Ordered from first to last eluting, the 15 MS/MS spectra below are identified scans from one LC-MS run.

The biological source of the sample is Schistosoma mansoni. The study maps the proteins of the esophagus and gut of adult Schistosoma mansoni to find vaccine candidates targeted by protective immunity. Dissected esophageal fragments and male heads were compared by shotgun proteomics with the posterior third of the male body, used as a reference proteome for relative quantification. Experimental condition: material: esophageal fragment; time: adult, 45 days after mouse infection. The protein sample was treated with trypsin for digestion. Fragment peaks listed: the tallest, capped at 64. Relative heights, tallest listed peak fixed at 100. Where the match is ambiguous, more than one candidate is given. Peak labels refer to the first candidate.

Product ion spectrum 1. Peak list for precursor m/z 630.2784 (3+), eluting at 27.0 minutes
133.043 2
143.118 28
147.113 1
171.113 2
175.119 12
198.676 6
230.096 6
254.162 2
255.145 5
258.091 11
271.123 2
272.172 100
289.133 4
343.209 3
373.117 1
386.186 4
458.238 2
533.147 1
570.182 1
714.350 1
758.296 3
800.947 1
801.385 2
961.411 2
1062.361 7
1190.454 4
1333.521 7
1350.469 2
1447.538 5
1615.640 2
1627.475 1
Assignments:
133.043: Imm-C(cam)
143.118: a2
171.113: b2
175.119: y1
230.096: internal PC(+57.02)-CO
254.162: y2-H2O
255.145: y2-NH3
258.091: internal PC(+57.02)
272.172: y2
289.133: internal C(+57.02)K
373.117: internal PC(+57.02)D
386.186: internal PC(+57.02)K
533.147: internal PC(+57.02)DC(+57.02)
714.350: y6
758.296: internal PC(+57.02)KPC(+57.02)D
801.385: y7
961.411: y8
1333.521: y11
Putative IDs:
#1 GIPC(+57.02)KPC(+57.02)DC(+57.02)SNNVDPR: 90%

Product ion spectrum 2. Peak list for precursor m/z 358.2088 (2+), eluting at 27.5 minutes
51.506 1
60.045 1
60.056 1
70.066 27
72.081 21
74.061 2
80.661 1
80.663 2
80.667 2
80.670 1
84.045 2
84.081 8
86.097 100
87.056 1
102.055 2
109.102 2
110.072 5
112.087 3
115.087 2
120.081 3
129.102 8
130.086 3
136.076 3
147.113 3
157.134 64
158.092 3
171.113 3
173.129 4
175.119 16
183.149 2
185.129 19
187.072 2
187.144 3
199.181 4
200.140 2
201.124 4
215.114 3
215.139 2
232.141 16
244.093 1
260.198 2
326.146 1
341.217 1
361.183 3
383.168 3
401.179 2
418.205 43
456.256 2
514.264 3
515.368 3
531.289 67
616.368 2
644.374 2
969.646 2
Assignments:
84.045: Imm-E-H2O
86.097: Imm-L/I
102.055: Imm-E
112.087: Imm-R-NH3
157.134: a2
158.092: y1-NH3
171.113: internal LG
175.119: y1
185.129: b2
187.072: internal GE
215.114: y2-NH3
232.141: y2
244.093: internal GEG
361.183: y3
401.179: y4-NH3
418.205: y4
514.264: y5-NH3
531.289: y5
644.374: y6
Putative IDs:
#1 ALLGEGR: 99%

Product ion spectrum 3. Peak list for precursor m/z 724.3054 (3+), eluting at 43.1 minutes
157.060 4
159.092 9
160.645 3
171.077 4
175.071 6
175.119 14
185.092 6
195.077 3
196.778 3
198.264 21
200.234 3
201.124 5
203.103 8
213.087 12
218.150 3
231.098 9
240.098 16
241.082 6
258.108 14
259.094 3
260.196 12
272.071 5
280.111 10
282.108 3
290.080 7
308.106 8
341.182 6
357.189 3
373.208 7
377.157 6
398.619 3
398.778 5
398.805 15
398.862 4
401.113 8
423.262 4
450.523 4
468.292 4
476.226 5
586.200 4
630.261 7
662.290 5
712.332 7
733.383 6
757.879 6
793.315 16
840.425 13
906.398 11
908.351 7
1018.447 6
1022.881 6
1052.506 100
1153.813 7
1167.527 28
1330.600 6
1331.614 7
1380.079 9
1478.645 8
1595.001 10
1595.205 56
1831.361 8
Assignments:
157.060: b2-H2O
175.071: b2
258.108: b3-H2O
260.196: y2
341.182: internal PDK
423.262: y3
712.332: y5
793.315: internal PDKC(+57.02)EY
840.425: y6
1052.506: y8
1167.527: y9
1330.600: y10
1331.614: y10 iso1
Putative IDs:
#1 SSTEEC(+57.02)FYDPDKC(+57.02)EYIK: 99%

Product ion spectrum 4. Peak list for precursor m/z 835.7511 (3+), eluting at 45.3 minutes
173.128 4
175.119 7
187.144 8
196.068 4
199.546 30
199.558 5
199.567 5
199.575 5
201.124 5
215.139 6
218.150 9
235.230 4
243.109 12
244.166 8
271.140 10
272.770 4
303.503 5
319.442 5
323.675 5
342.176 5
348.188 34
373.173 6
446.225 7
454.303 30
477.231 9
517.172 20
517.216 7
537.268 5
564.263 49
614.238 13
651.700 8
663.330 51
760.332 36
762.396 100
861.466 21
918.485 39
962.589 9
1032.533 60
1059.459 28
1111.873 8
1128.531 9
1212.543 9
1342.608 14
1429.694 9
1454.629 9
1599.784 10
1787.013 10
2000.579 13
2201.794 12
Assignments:
173.128: internal LS-CO
187.144: internal TI-CO
201.124: internal LS
215.139: internal TI
271.140: internal NGV
348.188: y4
446.225: b4
477.231: y5
564.263: y6
614.238: internal PAESND
663.330: y7
762.396: y8
861.466: y9
918.485: y10
1032.533: y11
1059.459: b10
1342.608: b13-H2O
Putative IDs:
#1 TKDTPAESNDLSTINGVVVSESGGK: 90%

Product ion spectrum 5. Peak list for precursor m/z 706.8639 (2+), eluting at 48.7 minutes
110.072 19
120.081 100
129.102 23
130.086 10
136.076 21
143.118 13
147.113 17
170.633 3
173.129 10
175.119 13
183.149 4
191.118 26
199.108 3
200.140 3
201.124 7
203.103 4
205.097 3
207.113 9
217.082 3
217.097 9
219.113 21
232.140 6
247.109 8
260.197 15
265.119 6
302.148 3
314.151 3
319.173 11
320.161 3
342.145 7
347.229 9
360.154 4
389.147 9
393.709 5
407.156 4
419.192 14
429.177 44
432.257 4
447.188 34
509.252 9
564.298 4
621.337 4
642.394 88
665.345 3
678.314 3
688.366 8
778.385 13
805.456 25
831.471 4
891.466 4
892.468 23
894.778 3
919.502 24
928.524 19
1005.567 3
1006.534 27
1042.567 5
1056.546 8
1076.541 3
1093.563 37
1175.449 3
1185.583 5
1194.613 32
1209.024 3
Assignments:
120.081: Imm-F
136.076: Imm-Y
173.129: internal LS-CO
175.119: y1
191.118: a2
201.124: internal LS
219.113: b2
232.140: y2
302.148: b3-H2O
319.173: y3
320.161: b3
432.257: y4
642.394: y6
805.456: y7
919.502: y8
1006.534: y9
1076.541: b10-H2O
1093.563: y10
1194.613: y11
Putative IDs:
#1 FATSSNYPLLSGR: 99%

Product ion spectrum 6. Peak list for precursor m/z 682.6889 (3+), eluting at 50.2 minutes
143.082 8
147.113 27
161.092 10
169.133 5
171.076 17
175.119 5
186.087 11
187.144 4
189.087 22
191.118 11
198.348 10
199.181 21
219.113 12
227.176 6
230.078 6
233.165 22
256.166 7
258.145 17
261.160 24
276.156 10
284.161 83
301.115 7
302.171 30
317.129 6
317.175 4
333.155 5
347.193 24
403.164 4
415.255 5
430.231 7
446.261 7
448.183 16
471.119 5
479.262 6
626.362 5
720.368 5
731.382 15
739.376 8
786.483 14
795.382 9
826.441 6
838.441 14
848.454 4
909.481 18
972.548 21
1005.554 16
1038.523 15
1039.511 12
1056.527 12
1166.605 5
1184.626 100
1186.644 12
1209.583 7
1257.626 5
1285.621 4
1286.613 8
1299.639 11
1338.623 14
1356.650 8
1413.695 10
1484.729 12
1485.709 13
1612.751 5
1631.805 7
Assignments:
147.113: y1
161.092: a2
171.076: b2-H2O
186.087: internal AN
189.087: b2
191.118: internal FA-CO
199.181: internal II-CO
219.113: internal FA
227.176: internal II
230.078: internal ND
233.165: internal IF-CO
258.145: y2-H2O
261.160: internal IF
276.156: y2
284.161: b3-H2O
301.115: internal AND
302.171: b3
333.155: internal FAN
347.193: y3
415.255: b4
446.261: y4
448.183: internal FAND
786.483: y7
972.548: y9
1184.626: y11
1413.695: y13
1484.729: y14
1631.805: y15
Putative IDs:
#1 STIIFANDPDADRLAVAEK: 99%

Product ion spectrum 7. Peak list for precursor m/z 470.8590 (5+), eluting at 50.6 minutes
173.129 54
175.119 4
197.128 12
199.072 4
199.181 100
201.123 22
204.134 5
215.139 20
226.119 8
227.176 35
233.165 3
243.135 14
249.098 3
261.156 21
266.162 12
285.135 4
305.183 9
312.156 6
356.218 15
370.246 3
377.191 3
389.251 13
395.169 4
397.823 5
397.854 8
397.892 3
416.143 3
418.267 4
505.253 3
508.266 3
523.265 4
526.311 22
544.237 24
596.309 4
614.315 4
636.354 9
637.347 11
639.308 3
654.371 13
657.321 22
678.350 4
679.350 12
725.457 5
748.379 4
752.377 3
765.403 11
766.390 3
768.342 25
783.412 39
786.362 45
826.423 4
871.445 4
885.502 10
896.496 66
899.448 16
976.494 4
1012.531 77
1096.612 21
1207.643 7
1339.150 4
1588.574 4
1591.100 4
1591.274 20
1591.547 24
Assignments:
173.129: internal SL-CO
199.181: a2
201.123: internal SL
215.139: internal IE-CO
227.176: b2
243.135: internal IE
261.156: y2
266.162: internal HK
356.218: b3
370.246: internal LKQ
389.251: y3
395.169: internal EQH
416.143: internal QDGD
508.266: internal QHKN
523.265: internal EQHK
526.311: y4
637.347: y5-NH3
654.371: y5
725.457: b6
765.403: y6-H2O
766.390: y6-NH3
783.412: y6
896.496: y7
1012.531: b9
1096.612: y9
1207.643: y10-H2O
Putative IDs:
#1 LIELKQDGDLESLLEQHKNK: 99%

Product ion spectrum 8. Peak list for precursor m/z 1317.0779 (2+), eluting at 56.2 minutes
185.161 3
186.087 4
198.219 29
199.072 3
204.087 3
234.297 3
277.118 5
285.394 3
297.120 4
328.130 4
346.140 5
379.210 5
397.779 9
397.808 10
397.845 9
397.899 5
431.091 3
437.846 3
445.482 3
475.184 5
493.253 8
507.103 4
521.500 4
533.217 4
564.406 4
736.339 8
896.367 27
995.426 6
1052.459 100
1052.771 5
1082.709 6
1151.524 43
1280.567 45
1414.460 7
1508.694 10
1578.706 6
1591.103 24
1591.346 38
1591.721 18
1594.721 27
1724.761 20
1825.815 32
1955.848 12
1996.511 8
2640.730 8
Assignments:
186.087: internal GQ
199.072: b2-H2O
277.118: internal FE
346.140: b3-H2O
379.210: y3
475.184: b4-H2O
493.253: y4
736.339: y6
896.367: y7
995.426: y8
1052.459: y9
1151.524: y10
1280.567: y11
1594.721: y14
1955.848: y17
Putative IDs:
#1 ESFEGQMTESNIEVGVC(+57.02)NENGFR: 90%

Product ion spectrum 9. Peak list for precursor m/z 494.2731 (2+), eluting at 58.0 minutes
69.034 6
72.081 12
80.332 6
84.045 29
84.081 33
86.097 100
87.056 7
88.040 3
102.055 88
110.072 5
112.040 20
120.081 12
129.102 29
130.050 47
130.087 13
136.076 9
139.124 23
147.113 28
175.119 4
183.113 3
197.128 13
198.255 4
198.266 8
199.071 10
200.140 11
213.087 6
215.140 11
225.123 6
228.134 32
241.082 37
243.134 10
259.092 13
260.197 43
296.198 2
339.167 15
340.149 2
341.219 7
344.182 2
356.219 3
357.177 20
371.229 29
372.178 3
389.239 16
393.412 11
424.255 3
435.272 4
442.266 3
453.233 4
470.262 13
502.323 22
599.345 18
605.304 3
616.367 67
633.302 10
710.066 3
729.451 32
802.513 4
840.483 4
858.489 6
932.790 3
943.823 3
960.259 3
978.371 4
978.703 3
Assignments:
84.045: Imm-E-H2O
84.081: Imm-K-NH3
86.097: Imm-L/I
87.056: Imm-N
102.055: a1
129.102: y1-H2O
130.050: b1
130.087: y1-NH3
147.113: y1
200.140: internal LN-CO
215.140: internal EL-CO
225.123: internal EL-H2O
228.134: internal LN
241.082: b2-H2O
243.134: internal EL
259.092: b2
260.197: y2
339.167: internal ELN-H2O
341.219: internal LNL
344.182: a3
356.219: internal LEL
357.177: internal ELN
371.229: y3-H2O
372.178: b3
389.239: y3
470.262: internal ELNL
502.323: y4
599.345: y5-NH3
616.367: y5
729.451: y6
840.483: y7-H2O
858.489: y7
Putative IDs:
#1 (+42.01)-SELNLELK: 99%

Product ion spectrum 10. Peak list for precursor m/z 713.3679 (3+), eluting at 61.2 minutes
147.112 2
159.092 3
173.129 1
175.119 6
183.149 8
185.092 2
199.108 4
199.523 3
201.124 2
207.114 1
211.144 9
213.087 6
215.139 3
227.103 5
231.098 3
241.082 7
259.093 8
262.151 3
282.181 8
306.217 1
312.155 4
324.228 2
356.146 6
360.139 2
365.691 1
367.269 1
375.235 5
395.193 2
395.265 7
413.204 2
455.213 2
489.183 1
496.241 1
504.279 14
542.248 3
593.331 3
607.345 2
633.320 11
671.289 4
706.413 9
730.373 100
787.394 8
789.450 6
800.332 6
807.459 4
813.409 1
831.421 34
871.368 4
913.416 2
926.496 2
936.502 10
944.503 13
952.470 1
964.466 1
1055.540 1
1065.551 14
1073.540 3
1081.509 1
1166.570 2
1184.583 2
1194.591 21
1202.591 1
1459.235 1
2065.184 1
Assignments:
173.129: internal VT-CO
175.119: y1
183.149: a2
185.092: internal PD-CO
199.108: internal TP
201.124: internal VT
211.144: b2
213.087: internal PD
215.139: internal LT
227.103: internal PE
231.098: internal TE
241.082: internal EE-H2O
259.093: internal EE
262.151: y2
282.181: internal PIA
306.217: b3-H2O
312.155: internal PDV
324.228: b3
356.146: internal PEE
360.139: internal TEE
365.691: y6++
367.269: a4
375.235: y3
395.265: b4
413.204: internal PDVT
489.183: internal TEEE
504.279: y4
542.248: internal PDVTE
593.331: internal PIAPDV
607.345: b6
633.320: y5
671.289: internal PDVTEE
706.413: b7
730.373: y6
789.450: b8-H2O
807.459: b8
813.409: y7-H2O
831.421: y7
926.496: y8-H2O
936.502: b9
944.503: y8
1055.540: y9-H2O
1065.551: b10
1073.540: y9
1184.583: y10-H2O
1194.591: b11
1202.591: y10
Putative IDs:
#1 LPIAPDVTEEELTPEEISR: 99%

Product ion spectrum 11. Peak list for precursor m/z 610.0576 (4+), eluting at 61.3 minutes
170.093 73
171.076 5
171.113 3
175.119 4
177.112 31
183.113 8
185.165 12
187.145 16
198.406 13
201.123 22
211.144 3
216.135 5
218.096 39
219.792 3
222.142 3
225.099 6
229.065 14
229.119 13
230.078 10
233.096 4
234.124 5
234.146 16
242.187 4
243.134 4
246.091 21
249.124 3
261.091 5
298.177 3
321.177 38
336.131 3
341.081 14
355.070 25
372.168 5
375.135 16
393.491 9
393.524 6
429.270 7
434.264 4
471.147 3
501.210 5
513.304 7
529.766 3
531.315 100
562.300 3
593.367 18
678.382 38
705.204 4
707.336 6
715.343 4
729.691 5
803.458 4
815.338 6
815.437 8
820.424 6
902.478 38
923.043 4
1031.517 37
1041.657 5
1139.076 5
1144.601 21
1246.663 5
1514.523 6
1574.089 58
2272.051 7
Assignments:
183.113: internal IS-H2O
201.123: internal IS
211.144: internal PI
216.135: y2-H2O
218.096: a2
225.099: internal SH
229.065: b2-NH3
229.119: internal EV
230.078: internal DN
233.096: internal ME-CO
234.146: y2
242.187: internal IK
243.134: internal IE
246.091: b2
249.124: internal FT
261.091: internal ME
298.177: internal PIS
321.177: y3
372.168: internal SHF
375.135: b3
434.264: y4
501.210: internal ESHF
513.304: y5-H2O
531.315: y5
678.382: y6
815.437: y7
902.478: y8
1031.517: y9
1144.601: y10
Putative IDs:
#1 NMEVIKDNFTTIESHFPISSK: 99%

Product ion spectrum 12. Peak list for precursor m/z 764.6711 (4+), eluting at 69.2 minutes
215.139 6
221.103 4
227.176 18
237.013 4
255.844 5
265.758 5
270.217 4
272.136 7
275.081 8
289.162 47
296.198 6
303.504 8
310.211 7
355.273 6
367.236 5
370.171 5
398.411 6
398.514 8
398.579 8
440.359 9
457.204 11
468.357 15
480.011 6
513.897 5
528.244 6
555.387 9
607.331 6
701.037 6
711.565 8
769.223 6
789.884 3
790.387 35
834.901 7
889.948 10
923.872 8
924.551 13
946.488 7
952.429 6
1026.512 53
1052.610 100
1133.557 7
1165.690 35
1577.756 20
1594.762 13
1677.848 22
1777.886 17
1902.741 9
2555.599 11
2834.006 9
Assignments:
215.139: internal LT
227.176: internal IL
272.136: y2-NH3
275.081: internal C(+57.02)GG
289.162: y2
355.273: b3
370.171: internal PSAN
440.359: a4
468.357: b4
555.387: b5
607.331: y10++
790.387: y6
924.551: b9
946.488: y7
1026.512: y8-NH3
1052.610: b11
1165.690: b12
1577.756: y13
1777.886: y15
Putative IDs:
#1 KILISPSANAGLLTVFC(+57.02)GGLPRPQFENR: 90%

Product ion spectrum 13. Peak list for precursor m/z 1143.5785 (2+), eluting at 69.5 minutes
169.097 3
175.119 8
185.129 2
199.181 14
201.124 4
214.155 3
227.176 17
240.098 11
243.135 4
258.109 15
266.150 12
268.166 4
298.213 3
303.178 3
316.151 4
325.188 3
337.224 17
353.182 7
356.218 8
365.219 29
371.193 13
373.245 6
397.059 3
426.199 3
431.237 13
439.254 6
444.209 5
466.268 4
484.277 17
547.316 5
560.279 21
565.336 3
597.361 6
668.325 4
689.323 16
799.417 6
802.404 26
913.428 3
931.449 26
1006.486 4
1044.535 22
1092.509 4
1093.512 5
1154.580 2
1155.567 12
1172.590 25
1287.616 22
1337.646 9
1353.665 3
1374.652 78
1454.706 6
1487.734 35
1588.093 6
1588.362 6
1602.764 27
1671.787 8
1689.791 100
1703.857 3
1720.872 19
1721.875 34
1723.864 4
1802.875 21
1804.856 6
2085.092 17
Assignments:
175.119: y1
199.181: a2
201.124: internal IS
227.176: b2
240.098: internal EQ-H2O
243.135: internal LE
258.109: internal EQ
303.178: y2
316.151: internal ISD
353.182: internal LEQ-H2O
356.218: b3
371.193: internal LEQ
431.237: y3
444.209: internal QISD
466.268: b4-H2O
484.277: b4
560.279: y4
597.361: b5
689.323: y5
799.417: b7
802.404: y6
931.449: y7
1044.535: y8
1154.580: y9-H2O
1155.567: y9-NH3
1172.590: y9
1287.616: y10
1374.652: y11
1487.734: y12
1602.764: y13
1671.787: y14-H2O
1689.791: y14
1802.875: y15
Putative IDs:
#1 LLEQISDLSDQLELEEQQR: 99%

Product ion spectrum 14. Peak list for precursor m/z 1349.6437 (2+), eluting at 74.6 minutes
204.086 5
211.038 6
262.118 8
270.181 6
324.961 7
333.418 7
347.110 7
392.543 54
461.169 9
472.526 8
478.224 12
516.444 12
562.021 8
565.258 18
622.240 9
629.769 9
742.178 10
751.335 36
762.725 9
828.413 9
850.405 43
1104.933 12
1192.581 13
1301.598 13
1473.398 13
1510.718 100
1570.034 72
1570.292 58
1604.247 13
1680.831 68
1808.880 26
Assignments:
262.118: b2
461.169: b4-NH3
478.224: y4
565.258: y5
751.335: y6
850.405: y7
1510.718: y13
1680.831: y15
1808.880: y16
Putative IDs:
#1 FNSEPDSIQGIGNFTQIVWSSSER: 90%

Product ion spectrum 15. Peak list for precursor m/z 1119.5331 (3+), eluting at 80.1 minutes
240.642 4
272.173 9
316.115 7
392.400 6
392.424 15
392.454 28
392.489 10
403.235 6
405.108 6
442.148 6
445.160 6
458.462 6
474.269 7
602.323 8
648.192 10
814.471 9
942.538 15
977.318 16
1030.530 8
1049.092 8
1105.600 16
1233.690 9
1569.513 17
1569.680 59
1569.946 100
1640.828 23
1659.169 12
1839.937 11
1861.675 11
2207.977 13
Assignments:
272.173: y2
316.115: internal AED
405.108: internal EDC(+57.02)
445.160: b4
474.269: y4
602.323: y5
814.471: y7
942.538: y8
977.318: b8
1105.600: y9
1233.690: y10
1640.828: y13
Putative IDs:
#1 (+42.01)-SAEDC(+57.02)ENELLALESIYEDKYQLVQTTPR: 90%